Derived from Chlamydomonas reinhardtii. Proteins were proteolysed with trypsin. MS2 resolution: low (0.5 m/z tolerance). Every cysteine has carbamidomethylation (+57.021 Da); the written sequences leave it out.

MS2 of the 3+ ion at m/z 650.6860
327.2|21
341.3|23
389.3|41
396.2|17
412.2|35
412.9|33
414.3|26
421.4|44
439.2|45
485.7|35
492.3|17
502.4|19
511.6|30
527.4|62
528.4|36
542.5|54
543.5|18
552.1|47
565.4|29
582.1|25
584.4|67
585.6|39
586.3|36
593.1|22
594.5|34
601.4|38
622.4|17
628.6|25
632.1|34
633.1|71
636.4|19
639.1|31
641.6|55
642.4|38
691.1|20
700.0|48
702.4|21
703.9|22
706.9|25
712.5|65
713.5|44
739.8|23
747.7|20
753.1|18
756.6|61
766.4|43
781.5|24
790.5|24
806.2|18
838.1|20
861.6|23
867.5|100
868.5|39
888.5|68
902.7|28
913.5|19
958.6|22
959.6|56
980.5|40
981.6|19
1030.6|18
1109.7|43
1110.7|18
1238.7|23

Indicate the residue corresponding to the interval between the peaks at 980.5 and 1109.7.
The spacing of 129.2 matches glutamate (E), whose residue mass is 129.0.

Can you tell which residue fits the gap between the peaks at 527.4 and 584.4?
The residue matching the gap of 57.0 is glycine (G), residue mass 57.0.

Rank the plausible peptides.
RVASLGKEELTDVIYEK, 99%

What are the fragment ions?
439.2 y3 +YEK, 766.4 y6 +DVI, 867.5 y7 +T, 980.5 y8 +L, 1109.7 y9 +E, 1238.7 y10 +E, 327.2 b3 +RVA, 414.3 b4 +S, 527.4 b5 +L, 584.4 b6 +G, 421.4 b8++ +KE, 485.7 b9++ +E, 542.5 b10++ +L, 593.1 b11++ +T, 700.0 b13++ +DV, 756.6 b14++ +I, 838.1 b15++ +Y, 902.7 b16++ +E, 396.2 b4-H2O, 691.1 b13-H2O++, 747.7 b14-H2O++, 712.5 y12++ or b7, 868.5 y7 isotope, 981.6 y8 isotope, 1110.7 y9 isotope